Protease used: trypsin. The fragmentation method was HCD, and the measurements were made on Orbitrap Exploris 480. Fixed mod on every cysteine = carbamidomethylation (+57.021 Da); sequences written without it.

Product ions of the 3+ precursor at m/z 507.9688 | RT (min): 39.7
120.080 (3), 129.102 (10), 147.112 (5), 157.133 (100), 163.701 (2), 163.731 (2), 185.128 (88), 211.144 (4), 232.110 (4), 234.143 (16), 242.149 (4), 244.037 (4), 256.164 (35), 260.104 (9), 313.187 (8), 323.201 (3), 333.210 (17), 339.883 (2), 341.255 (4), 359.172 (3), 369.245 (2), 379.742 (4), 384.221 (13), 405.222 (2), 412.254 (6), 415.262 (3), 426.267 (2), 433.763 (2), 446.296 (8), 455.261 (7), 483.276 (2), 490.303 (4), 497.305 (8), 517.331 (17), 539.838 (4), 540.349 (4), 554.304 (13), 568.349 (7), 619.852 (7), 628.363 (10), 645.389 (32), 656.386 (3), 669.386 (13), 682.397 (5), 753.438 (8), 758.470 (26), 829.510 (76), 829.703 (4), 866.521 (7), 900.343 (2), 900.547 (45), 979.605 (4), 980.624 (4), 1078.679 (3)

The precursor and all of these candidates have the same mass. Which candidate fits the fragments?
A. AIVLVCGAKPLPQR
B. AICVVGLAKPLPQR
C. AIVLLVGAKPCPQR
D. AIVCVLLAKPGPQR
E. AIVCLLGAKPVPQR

D, AIVCVLLAKPGPQR. b and y ions with a match: 6 for A, 6 for B, 3 for C, 13 for D and 5 for E.

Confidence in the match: very strong
Labelled peaks: {"157.133": "a2", "185.128": "b2", "359.172": "int. VCV", "433.763": "y8 2+", "490.303": "y9 2+", "539.838": "y10 2+", "554.304": "y5", "619.852": "y11 2+", "656.386": "b6", "669.386": "y12 2+", "682.397": "y6", "753.438": "y7", "866.521": "y8", "979.605": "y9", "1078.679": "y10"}